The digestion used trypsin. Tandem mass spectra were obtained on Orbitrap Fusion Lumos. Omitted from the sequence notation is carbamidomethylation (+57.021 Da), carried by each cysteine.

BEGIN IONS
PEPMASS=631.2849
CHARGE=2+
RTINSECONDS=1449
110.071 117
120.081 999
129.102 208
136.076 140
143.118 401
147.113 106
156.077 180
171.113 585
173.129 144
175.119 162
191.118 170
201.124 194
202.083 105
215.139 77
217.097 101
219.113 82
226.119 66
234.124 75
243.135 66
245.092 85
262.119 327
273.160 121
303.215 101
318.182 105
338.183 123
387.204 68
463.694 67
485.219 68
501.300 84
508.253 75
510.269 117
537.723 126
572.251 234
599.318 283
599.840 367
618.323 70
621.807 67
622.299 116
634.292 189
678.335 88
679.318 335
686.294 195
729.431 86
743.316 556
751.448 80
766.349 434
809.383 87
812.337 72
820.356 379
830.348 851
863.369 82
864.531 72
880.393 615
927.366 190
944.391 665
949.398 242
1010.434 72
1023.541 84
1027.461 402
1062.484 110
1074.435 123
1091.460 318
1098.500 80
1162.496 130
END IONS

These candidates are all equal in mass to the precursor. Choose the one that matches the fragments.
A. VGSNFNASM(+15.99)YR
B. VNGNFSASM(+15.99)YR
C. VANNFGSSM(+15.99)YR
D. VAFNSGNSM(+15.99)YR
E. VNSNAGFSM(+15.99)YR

D, i.e. VAFNSGNSM(+15.99)YR.

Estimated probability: 0.99
Peak assignments:
m/z 120.081: imm(F)
m/z 136.076: imm(Y)
m/z 143.118: a2
m/z 171.113: b2
m/z 175.119: y1
m/z 191.118: internal AF-CO
m/z 202.083: internal NS
m/z 219.113: internal AF
m/z 234.124: internal FN-CO
m/z 262.119: internal FN
m/z 318.182: b3
m/z 338.183: y2
m/z 463.694: y8-H2O 2+
m/z 485.219: y3
m/z 508.253: y4-CH4SO
m/z 537.723: y9-NH3 2+
m/z 572.251: y4
m/z 622.299: y5-CH4SO
m/z 679.318: y6-CH4SO
m/z 686.294: y5
m/z 743.316: y6
m/z 766.349: y7-CH4SO
m/z 812.337: y7-H2O
m/z 830.348: y7
m/z 880.393: y8-CH4SO
m/z 927.366: y8-NH3
m/z 944.391: y8
m/z 1027.461: y9-CH4SO
m/z 1074.435: y9-NH3
m/z 1091.460: y9
m/z 1098.500: y10-CH4SO
m/z 1162.496: y10